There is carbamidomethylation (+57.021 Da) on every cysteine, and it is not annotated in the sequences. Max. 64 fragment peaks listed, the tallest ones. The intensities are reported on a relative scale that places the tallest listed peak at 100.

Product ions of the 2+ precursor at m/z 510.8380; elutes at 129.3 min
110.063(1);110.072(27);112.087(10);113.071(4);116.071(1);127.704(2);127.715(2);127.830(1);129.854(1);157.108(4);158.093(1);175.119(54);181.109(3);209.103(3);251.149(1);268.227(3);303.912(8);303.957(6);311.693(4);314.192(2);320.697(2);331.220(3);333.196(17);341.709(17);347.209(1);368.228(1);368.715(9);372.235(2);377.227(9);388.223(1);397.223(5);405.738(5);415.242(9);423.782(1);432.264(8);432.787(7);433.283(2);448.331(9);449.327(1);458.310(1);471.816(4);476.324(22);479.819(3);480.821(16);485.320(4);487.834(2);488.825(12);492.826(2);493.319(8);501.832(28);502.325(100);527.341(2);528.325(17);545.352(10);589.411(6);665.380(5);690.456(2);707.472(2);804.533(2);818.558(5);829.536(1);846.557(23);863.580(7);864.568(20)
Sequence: [Myristoyl]-GAHLTRR
Match confidence: 90%
Modifications: myristoylation on the N-terminus; Mass error: +1.0 ppm; Share of listed intensity explained: 75%; Protein match: NADH dehydrogenase [ubiquinone] 1 beta subcomplex subunit 7 (Ndufb7, Q9CR61); Residues: 2-8; Species: Mus musculus; Observed mass: 1019.661 Da; Order not shown by the fragments: none
Labelled peaks:
110.063(1) (unknown);110.072(27) (immonium H);112.087(10) (immonium R-NH3);113.071(4) (unknown);116.071(1) (unknown);127.704(2) (unknown);127.715(2) (unknown);127.830(1) (unknown);129.854(1) (unknown);157.108(4) (y1-H2O);158.093(1) (y1-NH3);175.119(54) (y1);181.109(3) (int(AH-CO));209.103(3) (int(AH));251.149(1) (int(HL));268.227(3) (b1);303.912(8) (unknown);303.957(6) (unknown);311.693(4) (unknown);314.192(2) (y2-NH3);320.697(2) (unknown);331.220(3) (y2);333.196(17) (y5-NH3++);341.709(17) (y5++);347.209(1) (unknown);368.228(1) (unknown);368.715(9) (y6-NH3++);372.235(2) (unknown);377.227(9) (y6++);388.223(1) (unknown);397.223(5) (unknown);405.738(5) (unknown);415.242(9) (y3-NH3);423.782(1) (b6++);432.264(8) (y3);432.787(7) (unknown);433.283(2) (unknown);448.331(9) (a3);449.327(1) (unknown);458.310(1) (b3-H2O);471.816(4) (unknown);476.324(22) (b3);479.819(3) (unknown);480.821(16) (unknown);485.320(4) (unknown);487.834(2) (unknown);488.825(12) (unknown);492.826(2) (unknown);493.319(8) (unknown);501.832(28) (p-H2O++);502.325(100) (p-NH3++);527.341(2) (y4-H2O);528.325(17) (y4-NH3);545.352(10) (y4);589.411(6) (b4);665.380(5) (y5-NH3);690.456(2) (b5);707.472(2) (unknown);804.533(2) (unknown);818.558(5) (a6);829.536(1) (b6-NH3);846.557(23) (b6);863.580(7) (unknown);864.568(20) (unknown)

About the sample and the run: The sample was prepared from Mus musculus. The sample: genotype: wild type; health: healthy. The proteins had been digested by trypsin. Precursors were fragmented using HCD; instrument: Q Exactive HF-X.